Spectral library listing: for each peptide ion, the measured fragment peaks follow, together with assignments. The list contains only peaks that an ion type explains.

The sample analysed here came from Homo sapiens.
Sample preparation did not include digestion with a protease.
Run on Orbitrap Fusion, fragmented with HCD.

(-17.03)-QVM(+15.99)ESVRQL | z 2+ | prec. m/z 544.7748
84.045/11 a1, 86.097/100 immonium L/I,
132.103/9 y1, 183.114/10 a2,
277.087/8 M(+15.99)E internal, 358.146/31 b3,
416.265/37 y3, 439.727/10 y7^2+,
479.230/7 b8^2+, 487.189/13 b4,
512.779/8 p-CH4SO^2+, 515.334/16 y4,
535.773/8 p-H2O^2+, 556.212/8 b5-H2O,
602.367/31 y5, 655.280/11 b6-H2O,
731.411/28 y6, 829.394/15 b7,
957.453/7 b8
Confidence in the match: 0.99

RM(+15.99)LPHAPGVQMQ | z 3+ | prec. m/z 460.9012
101.071/9 immonium Q, 104.053/13 immonium M,
110.071/5 immonium H, 130.050/30 y1-NH3,
147.076/54 y1, 155.081/14 PG internal,
226.119/4 APG internal, 254.150/8 PGV internal,
261.090/4 y2-NH3, 278.117/25 y2,
326.174/19 b5^2+, 361.692/14 b6^2+,
382.209/11 PGVQ internal, 417.228/10 b3,
438.729/22 b8^2+, 488.263/29 b9^2+,
552.293/100 b10^2+, 587.342/10 b5-CH4SO,
609.300/5 b11-NH3^2+, 617.813/61 b11^2+,
651.341/11 b5, 658.379/18 b6-CH4SO,
694.382/7 a6, 722.376/31 b6
Confidence in the match: 0.99